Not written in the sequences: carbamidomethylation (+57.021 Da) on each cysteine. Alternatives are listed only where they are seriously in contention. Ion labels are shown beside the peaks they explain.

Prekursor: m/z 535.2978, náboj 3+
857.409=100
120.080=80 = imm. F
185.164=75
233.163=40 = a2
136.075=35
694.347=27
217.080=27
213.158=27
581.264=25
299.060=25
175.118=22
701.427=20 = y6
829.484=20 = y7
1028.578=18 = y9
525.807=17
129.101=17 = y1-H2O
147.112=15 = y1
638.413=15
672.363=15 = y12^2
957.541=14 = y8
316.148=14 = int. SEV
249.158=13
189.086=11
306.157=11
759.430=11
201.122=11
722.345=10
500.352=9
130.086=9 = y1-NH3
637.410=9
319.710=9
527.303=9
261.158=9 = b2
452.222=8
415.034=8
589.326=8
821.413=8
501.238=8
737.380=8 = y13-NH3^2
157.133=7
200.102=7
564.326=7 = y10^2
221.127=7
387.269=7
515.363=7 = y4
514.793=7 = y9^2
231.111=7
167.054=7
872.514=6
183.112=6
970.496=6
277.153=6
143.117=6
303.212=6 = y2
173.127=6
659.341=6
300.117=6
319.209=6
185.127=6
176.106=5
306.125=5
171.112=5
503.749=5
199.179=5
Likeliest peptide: LFSEVAQQGELVRK
Reliability: 99%
Lower-ranked matches: n/a
Elemental formula: C71H118N20O22 | Calculated monoisotopic mass: 1602.8730 Da | Precursor mass error: -0.9 ppm | Matched intensity: 31% | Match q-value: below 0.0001 | Precursor neutral mass: 1602.872 Da
Further peaks fit a co-eluting peptide: VIYLENYR, 2+, precursor 535.29. Ions: y1 175.118, b2 213.158, y3 452.222, y4 581.264, y5 694.347, y6 857.409, y7 970.496

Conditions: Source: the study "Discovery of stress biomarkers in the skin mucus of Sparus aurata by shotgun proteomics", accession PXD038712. Organism of origin: Sparus aurata. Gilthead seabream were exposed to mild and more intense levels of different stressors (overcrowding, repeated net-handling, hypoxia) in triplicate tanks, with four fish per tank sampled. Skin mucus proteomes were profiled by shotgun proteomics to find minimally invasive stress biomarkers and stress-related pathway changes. The sample: material: skin mucus; treatment: hypoxia. Protease for the digest: trypsin. MS used: Q Exactive.